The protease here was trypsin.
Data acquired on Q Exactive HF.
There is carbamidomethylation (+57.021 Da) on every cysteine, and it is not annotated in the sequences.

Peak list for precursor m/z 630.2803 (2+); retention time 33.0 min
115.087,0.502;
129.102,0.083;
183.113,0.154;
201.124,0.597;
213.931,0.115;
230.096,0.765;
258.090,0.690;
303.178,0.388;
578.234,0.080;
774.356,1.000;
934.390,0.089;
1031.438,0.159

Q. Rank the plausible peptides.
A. EVPCPVCDGAR (confidence 99%)

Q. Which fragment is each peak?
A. y7 (774.356); internal PC-CO (230.096); internal PC (258.090); a2 (201.124); y3 (303.178); y9 (1031.438); y8 (934.390); y5 (578.234)

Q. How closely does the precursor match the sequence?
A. The mass error is +2.1 ppm, as the calculated m/z is 630.2790.

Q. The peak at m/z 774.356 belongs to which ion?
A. The peak at m/z 774.356 is assigned to y7, which represents the last 7 residues (PVCDGAR), charge 1+.

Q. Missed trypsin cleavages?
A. It has none.

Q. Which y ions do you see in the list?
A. y3, y5, y7, y8 and y9.